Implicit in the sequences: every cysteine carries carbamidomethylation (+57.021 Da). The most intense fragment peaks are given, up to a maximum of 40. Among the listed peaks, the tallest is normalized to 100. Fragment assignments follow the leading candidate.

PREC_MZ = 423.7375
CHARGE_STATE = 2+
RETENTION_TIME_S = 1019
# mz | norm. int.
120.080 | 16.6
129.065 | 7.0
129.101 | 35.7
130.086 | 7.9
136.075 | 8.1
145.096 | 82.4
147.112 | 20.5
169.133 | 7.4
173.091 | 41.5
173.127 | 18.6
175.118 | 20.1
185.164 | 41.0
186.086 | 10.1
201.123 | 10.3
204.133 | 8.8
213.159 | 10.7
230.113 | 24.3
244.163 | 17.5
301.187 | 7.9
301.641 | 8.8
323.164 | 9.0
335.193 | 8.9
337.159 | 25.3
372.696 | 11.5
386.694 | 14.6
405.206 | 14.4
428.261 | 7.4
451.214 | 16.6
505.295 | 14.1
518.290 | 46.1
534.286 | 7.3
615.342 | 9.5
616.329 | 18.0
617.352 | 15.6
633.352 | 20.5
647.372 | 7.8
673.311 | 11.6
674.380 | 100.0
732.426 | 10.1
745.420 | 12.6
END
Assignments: y1 +R 175.118, y3 +TE 405.206, y4 +L 518.290, y5 +V 617.352, y6 +G 674.380, y7 +A 745.420, b2 +TA 173.091, b3 +G 230.113, a2 145.096, int. AG 129.065, int. VL-CO 185.164, int. VL 213.159
First choice: TAGVLTER (prob. 99%)
Theoretical neutral mass: 845.4607 Da; Precursor error: -0.3 ppm; Intensity explained: 53%; Protein match: Uncharacterized protein (B0001.2, Q17411); Organism: Caenorhabditis elegans; Order taken from the database: T6-E7

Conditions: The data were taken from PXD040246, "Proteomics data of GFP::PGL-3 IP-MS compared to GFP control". Material from Caenorhabditis elegans was analysed. The sample: material: embryos; treatment: heat stress (26 °C); extract: GFP-Trap immunoprecipitation. The digesting enzyme was trypsin. For these measurements the instrument was Orbitrap Exploris 480 and fragmentation was done by HCD.